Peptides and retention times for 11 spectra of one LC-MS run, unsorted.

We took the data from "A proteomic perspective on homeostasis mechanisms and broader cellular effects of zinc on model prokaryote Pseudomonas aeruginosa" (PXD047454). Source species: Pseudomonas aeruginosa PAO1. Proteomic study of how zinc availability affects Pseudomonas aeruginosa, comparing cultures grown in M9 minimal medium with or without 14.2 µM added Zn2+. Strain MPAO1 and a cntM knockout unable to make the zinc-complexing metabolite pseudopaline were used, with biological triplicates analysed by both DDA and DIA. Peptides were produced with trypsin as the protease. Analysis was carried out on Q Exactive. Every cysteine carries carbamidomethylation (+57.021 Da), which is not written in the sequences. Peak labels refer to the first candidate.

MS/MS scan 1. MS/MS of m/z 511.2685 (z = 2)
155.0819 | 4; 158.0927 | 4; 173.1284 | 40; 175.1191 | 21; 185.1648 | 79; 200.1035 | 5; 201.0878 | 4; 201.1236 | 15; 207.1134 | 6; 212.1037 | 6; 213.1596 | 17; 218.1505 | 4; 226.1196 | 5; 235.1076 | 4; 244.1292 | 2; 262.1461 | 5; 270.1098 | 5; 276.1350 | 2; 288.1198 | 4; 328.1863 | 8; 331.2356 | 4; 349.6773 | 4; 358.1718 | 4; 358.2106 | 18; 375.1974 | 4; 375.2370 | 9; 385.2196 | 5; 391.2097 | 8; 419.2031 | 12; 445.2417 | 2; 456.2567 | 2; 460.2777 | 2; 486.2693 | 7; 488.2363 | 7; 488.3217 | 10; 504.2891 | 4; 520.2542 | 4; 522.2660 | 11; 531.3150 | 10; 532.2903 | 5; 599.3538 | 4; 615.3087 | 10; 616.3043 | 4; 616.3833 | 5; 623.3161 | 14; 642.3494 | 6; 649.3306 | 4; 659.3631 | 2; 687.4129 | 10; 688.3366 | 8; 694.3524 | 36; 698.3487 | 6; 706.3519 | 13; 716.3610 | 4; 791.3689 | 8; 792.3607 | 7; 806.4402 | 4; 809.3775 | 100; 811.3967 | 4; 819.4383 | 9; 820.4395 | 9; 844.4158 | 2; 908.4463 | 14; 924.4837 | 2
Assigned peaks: 175.1191: y1+; 375.1974: y3+; 522.2660: y4+; 623.3161: y5+; 694.3524: y6+; 809.3775: y7+; 908.4463: y8+; 213.1596: b2+; 328.1863: b3+; 158.0927: y1-NH3+; 358.1718: y3-NH3+; 791.3689: y7-H2O+; 185.1648: a2+; 201.0878: int AE; 270.1098: int DAT-H2O; 288.1198: int DAT
Leading candidate: LVDATFAER - 99%
Probable co-eluting peptide: TVIGFGSPNK (2+), giving 201.1236: b2+; 358.2106: y3+; 445.2417: y4+; 649.3306: y6+; 706.3519: y7+; 819.4383: y8+
tR = 75.5 min

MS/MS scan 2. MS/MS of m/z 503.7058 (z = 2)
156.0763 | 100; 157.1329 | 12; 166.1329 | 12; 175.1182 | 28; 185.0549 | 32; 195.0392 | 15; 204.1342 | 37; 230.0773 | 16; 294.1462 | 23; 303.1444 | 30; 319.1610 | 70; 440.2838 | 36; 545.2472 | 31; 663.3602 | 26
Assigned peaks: 156.0763: y1+; 303.1444: y2+; 545.2472: y4+; 230.0773: b2+
Leading candidate: DNTMNQFH - 99%
tR = 46.0 min

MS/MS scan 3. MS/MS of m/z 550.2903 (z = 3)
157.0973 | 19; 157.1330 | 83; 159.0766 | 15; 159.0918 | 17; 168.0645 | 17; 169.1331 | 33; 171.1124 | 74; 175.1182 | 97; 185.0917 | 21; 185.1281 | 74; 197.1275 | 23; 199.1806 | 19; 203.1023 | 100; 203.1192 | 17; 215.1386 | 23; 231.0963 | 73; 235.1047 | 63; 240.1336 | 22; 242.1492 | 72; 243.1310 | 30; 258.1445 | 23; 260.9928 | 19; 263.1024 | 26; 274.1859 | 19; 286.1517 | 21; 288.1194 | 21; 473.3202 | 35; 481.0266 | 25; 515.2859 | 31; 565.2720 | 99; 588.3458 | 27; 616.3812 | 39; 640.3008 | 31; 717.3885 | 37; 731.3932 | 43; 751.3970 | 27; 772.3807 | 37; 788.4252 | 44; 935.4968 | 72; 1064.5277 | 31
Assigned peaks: 175.1182: y1+; 473.3202: y4+; 588.3458: y5+; 717.3885: y6+; 788.4252: y7+; 935.4968: y8+; 1064.5277: y9+; 231.0963: b2+; 288.1194: b3+; 203.1023: a2+; 242.1492: int GLA
Leading candidate: TEGLAIEFAEDGIKR - 99%
tR = 133.1 min

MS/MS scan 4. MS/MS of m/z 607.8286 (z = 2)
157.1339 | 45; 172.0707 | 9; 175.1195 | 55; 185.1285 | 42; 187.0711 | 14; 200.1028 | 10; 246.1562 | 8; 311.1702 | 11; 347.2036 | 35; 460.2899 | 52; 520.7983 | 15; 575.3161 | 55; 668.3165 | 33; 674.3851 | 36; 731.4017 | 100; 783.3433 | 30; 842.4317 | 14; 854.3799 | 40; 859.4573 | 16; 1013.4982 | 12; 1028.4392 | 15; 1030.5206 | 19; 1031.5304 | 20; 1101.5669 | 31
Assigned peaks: 175.1195: y1+; 246.1562: y2+; 347.2036: y3+; 460.2899: y4+; 575.3161: y5+; 674.3851: y6+; 731.4017: y7+; 859.4573: y8+; 1030.5206: y10+; 1101.5669: y11+; 185.1285: b2+; 842.4317: y8-NH3+; 1013.4982: y10-NH3+; 157.1339: a2+; 172.0707: int GN; 1031.5304: y10+ isotope
Leading candidate: IAGNQGVDITAR - 99%
tR = 58.5 min

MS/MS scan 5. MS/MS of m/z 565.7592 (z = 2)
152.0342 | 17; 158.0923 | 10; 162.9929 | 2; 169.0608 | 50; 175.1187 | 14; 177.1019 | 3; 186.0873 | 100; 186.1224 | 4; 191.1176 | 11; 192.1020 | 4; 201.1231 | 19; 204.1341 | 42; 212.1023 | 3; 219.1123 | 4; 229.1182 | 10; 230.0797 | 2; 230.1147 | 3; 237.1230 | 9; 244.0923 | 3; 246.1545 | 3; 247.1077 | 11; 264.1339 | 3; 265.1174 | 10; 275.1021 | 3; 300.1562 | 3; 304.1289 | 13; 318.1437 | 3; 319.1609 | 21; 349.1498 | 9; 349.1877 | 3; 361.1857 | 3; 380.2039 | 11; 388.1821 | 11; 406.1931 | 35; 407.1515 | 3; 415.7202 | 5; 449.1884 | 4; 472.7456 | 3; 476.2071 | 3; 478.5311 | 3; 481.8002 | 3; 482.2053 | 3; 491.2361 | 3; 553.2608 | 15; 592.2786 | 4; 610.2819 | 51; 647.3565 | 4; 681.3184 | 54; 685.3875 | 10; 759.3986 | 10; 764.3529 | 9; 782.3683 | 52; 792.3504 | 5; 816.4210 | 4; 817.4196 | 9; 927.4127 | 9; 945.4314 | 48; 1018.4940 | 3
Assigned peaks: 204.1341: y2+; 319.1609: y3+; 406.1931: y4+; 553.2608: y5+; 610.2819: y6+; 681.3184: y7+; 782.3683: y8+; 945.4314: y9+; 186.0873: b2+; 349.1498: b3+; 186.1224: y2-H2O+; 388.1821: y4-H2O+; 764.3529: y8-H2O+; 927.4127: y9-H2O+; 169.0608: b2-NH3+; 158.0923: a2+; 212.1023: int TAG-H2O; 230.1147: int TAG; 237.1230: int YT-CO; 247.1077: int YT-H2O; 265.1174: int YT
Leading candidate: GQYTAGFSDGK - 99%
tR = 54.7 min

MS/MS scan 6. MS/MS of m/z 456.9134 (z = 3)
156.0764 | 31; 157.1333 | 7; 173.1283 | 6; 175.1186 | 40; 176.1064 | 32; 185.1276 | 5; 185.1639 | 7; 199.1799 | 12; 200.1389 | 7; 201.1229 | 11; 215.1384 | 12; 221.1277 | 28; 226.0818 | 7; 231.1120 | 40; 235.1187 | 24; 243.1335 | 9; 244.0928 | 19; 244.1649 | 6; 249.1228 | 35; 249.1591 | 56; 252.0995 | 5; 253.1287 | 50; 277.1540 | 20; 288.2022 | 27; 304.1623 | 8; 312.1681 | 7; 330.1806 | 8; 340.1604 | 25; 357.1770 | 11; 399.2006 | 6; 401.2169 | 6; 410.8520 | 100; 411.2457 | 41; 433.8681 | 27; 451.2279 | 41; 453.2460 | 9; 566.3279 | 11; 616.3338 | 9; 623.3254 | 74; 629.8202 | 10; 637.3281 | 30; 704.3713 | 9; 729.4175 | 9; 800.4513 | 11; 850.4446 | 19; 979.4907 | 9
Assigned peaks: 175.1186: y1+; 411.2457: y3+; 623.3254: y5+; 312.1681: y5++; 850.4446: y7+; 979.4907: y8+; 277.1540: b2+; 249.1591: a2+; 357.1770: int IEN
Leading candidate: YLIENLPDHVR - 99%
tR = 107.5 min

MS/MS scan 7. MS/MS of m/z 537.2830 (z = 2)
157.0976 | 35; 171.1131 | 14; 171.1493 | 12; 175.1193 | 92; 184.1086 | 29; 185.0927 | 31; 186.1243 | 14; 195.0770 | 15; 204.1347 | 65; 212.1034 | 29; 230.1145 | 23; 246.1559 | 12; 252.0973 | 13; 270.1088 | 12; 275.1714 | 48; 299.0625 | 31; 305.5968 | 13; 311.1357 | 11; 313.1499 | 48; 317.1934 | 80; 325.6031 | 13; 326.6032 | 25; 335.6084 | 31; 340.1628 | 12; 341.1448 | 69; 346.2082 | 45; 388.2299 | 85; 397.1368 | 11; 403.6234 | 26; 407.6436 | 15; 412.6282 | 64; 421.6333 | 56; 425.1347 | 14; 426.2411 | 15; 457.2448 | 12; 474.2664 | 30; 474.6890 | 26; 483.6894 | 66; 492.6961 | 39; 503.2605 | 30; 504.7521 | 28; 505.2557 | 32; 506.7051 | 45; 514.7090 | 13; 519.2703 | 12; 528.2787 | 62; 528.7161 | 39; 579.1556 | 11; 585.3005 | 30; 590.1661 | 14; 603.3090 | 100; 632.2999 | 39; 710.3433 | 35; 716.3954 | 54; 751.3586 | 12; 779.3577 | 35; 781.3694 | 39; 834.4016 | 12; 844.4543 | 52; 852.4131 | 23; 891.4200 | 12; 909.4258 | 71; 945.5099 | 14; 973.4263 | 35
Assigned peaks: 204.1347: y2+; 275.1714: y3+; 346.2082: y4+; 474.2664: y5+; 603.3090: y6+; 716.3954: y7+; 844.4543: y9+; 945.5099: y10+; 230.1145: b2+; 186.1243: y2-H2O+; 457.2448: y5-NH3+; 585.3005: y6-H2O+; 212.1034: b2-H2O+; 270.1088: b3-NH3+; 340.1628: b4-H2O+; 341.1448: b4-NH3+; 710.3433: b7-H2O+; 852.4131: b9-H2O+; 528.2787: precursor-H2O++
Leading candidate: QTGAIEQAAGK - 99%
tR = 24.6 min

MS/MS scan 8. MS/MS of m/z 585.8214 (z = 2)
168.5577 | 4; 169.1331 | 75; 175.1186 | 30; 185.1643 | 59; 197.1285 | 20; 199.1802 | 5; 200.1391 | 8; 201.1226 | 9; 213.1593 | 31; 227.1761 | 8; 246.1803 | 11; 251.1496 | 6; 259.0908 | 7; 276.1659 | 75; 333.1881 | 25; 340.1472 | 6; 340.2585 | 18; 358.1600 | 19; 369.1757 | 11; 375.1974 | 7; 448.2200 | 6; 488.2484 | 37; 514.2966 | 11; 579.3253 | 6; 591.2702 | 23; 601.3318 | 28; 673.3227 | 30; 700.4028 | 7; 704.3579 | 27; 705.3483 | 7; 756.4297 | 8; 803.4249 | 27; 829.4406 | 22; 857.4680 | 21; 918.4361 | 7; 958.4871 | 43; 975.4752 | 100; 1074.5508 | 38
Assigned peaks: 175.1186: y1+; 276.1659: y2+; 488.2484: y4+; 601.3318: y5+; 700.4028: y6+; 829.4406: y7+; 958.4871: y8+; 213.1593: b2+; 185.1643: a2+; 358.1600: int VEE
Leading candidate: LVEEVLPDTR - 99%
tR = 88.2 min

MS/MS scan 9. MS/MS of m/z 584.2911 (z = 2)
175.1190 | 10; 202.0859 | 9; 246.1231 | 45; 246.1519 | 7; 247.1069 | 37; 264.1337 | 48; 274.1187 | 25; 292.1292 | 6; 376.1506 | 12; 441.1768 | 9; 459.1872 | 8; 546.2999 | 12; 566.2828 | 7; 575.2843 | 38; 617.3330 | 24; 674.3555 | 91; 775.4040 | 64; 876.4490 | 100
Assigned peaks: 175.1190: y1+; 246.1519: y2+; 546.2999: y5+; 617.3330: y6+; 674.3555: y7+; 775.4040: y8+; 876.4490: y9+; 292.1292: b2+; 274.1187: b2-H2O+; 376.1506: b3-NH3+; 264.1337: a2+; 575.2843: precursor-H2O++
Leading candidate: QYTTGANSVAR - 99%
tR = 30.8 min

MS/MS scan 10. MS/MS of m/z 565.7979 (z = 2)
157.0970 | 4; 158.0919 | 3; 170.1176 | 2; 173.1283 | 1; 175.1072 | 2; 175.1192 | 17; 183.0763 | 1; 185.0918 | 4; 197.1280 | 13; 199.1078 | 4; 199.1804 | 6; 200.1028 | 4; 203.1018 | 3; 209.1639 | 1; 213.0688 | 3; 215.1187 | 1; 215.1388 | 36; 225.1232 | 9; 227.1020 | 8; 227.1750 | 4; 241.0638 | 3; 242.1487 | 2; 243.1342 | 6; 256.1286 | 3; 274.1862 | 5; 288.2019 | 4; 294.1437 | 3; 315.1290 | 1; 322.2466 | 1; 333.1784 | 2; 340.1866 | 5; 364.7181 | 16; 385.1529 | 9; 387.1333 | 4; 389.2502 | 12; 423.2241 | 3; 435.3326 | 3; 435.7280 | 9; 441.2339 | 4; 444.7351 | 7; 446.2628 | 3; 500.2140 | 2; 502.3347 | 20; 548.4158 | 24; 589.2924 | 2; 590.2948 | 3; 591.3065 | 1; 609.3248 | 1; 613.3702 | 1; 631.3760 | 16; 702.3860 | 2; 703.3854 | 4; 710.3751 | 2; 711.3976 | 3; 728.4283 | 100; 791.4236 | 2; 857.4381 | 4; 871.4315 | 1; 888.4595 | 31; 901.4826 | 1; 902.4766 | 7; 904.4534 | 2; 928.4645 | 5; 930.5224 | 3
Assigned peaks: 175.1192: y1+; 288.2019: y2+; 389.2502: y3+; 502.3347: y4+; 631.3760: y5+; 728.4283: y6+; 364.7181: y6++; 888.4595: y7+; 444.7351: y7++; 243.1342: b2+; 500.2140: b4+; 158.0919: y1-NH3+; 613.3702: y5-H2O+; 711.3976: y6-NH3+; 871.4315: y7-NH3+; 435.7280: y7-H2O++; 225.1232: b2-H2O+; 385.1529: b3-H2O+; 215.1388: a2+; 199.1078: int PE-CO; 227.1020: int PE; 340.1866: int PEL; 387.1333: int CPE; 441.2339: int PELT
Leading candidate: EICPELTIR - 99%
Probable co-eluting peptide: TTAFTYLGEK (2+), giving 203.1018: b2+; 333.1784: y3+; 446.2628: y4+; 609.3248: y5+; 710.3751: y6+; 857.4381: y7+
tR = 101.8 min

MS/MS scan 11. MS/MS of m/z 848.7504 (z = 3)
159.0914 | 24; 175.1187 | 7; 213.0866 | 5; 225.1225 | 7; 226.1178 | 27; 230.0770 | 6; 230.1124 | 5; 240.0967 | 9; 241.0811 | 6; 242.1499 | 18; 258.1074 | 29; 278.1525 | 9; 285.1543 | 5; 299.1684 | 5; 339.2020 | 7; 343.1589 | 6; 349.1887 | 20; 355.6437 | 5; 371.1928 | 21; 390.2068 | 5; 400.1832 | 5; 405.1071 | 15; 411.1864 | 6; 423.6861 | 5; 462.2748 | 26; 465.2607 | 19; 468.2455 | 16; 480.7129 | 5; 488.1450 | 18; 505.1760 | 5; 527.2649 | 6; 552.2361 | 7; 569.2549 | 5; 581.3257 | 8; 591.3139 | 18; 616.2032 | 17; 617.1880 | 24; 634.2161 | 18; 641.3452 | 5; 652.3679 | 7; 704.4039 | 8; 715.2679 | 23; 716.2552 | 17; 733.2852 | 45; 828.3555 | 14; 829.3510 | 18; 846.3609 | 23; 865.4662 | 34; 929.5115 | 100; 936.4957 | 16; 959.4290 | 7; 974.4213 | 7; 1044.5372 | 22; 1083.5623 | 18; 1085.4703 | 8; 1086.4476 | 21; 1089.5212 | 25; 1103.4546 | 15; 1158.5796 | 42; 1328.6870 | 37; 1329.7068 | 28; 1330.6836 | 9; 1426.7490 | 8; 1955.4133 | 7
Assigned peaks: 278.1525: y2+; 349.1887: y3+; 462.2748: y4+; 591.3139: y5+; 704.4039: y6+; 929.5115: y8+; 465.2607: y8++; 1044.5372: y9+; 1158.5796: y10+; 1328.6870: y12+; 230.1124: b2+; 505.1760: b4+; 634.2161: b5+; 733.2852: b6+; 846.3609: b7+; 974.4213: b8+; 1103.4546: b9+; 213.0866: b2-NH3+; 488.1450: b4-NH3+; 616.2032: b5-H2O+; 617.1880: b5-NH3+; 715.2679: b6-H2O+; 716.2552: b6-NH3+; 828.3555: b7-H2O+; 829.3510: b7-NH3+; 1085.4703: b9-H2O+; 1086.4476: b9-NH3+; 226.1178: int PQ; 230.0770: int ND; 240.0967: int QE-H2O; 242.1499: int LQ; 258.1074: int QE; 285.1543: int GIN; 339.2020: int PQL; 343.1589: int IND; 371.1928: int LQE; 400.1832: int GIND; 405.1071: int CDE; 468.2455: int PQLE; 581.3257: int PQLEL; 652.3679: int PQLELA
Leading candidate: QTCDEVLQELGINDPQLELAMK - 99%
tR = 185.9 min